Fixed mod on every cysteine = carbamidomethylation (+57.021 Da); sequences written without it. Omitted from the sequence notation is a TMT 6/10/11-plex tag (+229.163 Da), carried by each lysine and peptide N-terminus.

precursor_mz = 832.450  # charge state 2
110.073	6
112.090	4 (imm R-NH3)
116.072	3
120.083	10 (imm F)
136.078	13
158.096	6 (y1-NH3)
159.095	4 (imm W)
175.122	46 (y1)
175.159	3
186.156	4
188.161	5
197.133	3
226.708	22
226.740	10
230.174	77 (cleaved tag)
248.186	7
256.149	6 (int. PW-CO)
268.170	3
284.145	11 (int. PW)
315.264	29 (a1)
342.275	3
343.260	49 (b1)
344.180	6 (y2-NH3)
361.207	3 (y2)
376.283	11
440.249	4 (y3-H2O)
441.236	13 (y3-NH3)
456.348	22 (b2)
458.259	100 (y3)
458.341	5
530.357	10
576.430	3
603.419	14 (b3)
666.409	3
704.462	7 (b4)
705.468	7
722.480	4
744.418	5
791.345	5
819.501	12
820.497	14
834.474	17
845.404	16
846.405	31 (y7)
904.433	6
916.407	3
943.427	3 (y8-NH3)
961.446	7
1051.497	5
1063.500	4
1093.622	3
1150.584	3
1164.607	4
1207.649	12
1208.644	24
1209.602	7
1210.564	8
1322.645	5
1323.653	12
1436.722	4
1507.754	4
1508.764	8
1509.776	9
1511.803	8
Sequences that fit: {"IIFTNGSEDPWR": "very likely"}
PTMs: only the fixed ones | Elemental formula: C73[13C]4H115N18[15N]O22 | Monoisotopic mass: 1662.8569 Da | Explained intensity: 57% | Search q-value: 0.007 | Measured neutral mass: 1662.885 Da

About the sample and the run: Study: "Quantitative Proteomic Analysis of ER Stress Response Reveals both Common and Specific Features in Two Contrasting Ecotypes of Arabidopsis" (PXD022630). The sample was taken from Arabidopsis thaliana. Sample details: material: whole seedlings. Enzymatic digestion was performed using trypsin. MS instrument: Q Exactive | fragmentation: HCD.